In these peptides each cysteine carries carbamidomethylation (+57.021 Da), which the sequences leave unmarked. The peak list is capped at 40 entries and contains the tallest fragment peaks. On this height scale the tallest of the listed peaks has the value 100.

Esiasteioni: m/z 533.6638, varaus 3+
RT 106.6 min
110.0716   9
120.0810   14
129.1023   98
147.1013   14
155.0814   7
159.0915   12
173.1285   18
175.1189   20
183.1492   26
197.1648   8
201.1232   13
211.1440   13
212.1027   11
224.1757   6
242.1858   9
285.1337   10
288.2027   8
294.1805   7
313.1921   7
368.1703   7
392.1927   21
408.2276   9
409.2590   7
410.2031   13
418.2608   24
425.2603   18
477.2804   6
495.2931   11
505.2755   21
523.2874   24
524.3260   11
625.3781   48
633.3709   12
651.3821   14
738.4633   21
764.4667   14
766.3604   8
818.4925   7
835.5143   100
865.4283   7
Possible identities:
- KLPGGPTLPLTVHLR: 99%
Mods: none | Elemental formula: C74H127N21O18 | Monoisotopic mass: 1597.9668 Da | Precursor mass error: +1.7 ppm | Cleavages seen: 9 of 14 | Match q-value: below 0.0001 | Precursor neutral mass: 1597.970 Da
Explained peaks:
110.0716	imm H
155.0814	internal PG
173.1285	internal TV-CO
175.1189	y1
183.1492	internal LP-CO
201.1232	internal TV
211.1440	internal LP
212.1027	internal PGG
224.1757	b2-H2O
242.1858	b2
288.2027	y2
313.1921	y5++
409.2590	y7-H2O++
410.2031	internal PGGPT
418.2608	y7++
425.2603	y3
523.2874	internal PGGPTL
524.3260	y4
625.3781	y5
633.3709	b7-H2O
651.3821	b7
738.4633	y6
764.4667	b8
818.4925	y7-NH3
835.5143	y7

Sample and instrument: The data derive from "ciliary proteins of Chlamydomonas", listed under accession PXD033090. The biological material was derived from Chlamydomonas reinhardtii. Experimental condition: strain: 21gr (CC-1690, mt+); genotype: wild type; material: cilia. Proteins were cut into peptides with trypsin. Spectra were recorded on Q Exactive HF using HCD fragmentation.